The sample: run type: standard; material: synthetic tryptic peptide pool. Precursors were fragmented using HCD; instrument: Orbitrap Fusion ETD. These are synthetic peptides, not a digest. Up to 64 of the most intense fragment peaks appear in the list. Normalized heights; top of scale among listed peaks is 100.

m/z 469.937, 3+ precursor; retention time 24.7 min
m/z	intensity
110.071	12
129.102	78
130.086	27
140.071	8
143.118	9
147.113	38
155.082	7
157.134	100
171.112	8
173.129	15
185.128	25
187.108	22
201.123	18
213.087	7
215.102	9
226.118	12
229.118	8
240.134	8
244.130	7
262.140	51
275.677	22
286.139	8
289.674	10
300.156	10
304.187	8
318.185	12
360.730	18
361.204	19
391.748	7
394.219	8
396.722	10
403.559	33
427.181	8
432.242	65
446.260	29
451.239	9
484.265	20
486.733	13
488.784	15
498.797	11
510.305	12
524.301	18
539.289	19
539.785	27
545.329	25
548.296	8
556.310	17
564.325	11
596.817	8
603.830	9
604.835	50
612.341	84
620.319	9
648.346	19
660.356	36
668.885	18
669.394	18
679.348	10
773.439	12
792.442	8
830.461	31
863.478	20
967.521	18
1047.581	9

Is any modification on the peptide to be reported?
No modifications to list.

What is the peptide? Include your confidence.
ALKQHGLDLAVDK
Reliability: 99%
Other contenders: none in contention

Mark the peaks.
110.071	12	H immonium
129.102	78	y1-H2O
130.086	27	y1-NH3
140.071	8	?
143.118	9	int GL-CO
147.113	38	y1
155.082	7	?
157.134	100	a2
171.112	8	int GL
173.129	15	?
185.128	25	b2
187.108	22	int VD-CO
201.123	18	int LD-CO
213.087	7	?
215.102	9	int VD
226.118	12	?
229.118	8	int LD
240.134	8	?
244.130	7	y2-H2O
262.140	51	y2
275.677	22	?
286.139	8	int GLD
289.674	10	b5++
300.156	10	int DLA
304.187	8	?
318.185	12	b6++
360.730	18	?
361.204	19	y3
391.748	7	?
394.219	8	int KQH
396.722	10	?
403.559	33	?
427.181	8	?
432.242	65	y4
446.260	29	y12+++
451.239	9	int KQHG
484.265	20	y9++
486.733	13	?
488.784	15	b9++
498.797	11	?
510.305	12	?
524.301	18	b10++
539.289	19	y10-H2O++
539.785	27	y10-NH3++
545.329	25	y5
548.296	8	y10++
556.310	17	?
564.325	11	?
596.817	8	?
603.830	9	y11-NH3++
604.835	50	?
612.341	84	y11++
620.319	9	?
648.346	19	?
660.356	36	y6
668.885	18	y12++
669.394	18	y12++ M+1
679.348	10	?
773.439	12	y7
792.442	8	?
830.461	31	y8
863.478	20	b8
967.521	18	y9
1047.581	9	?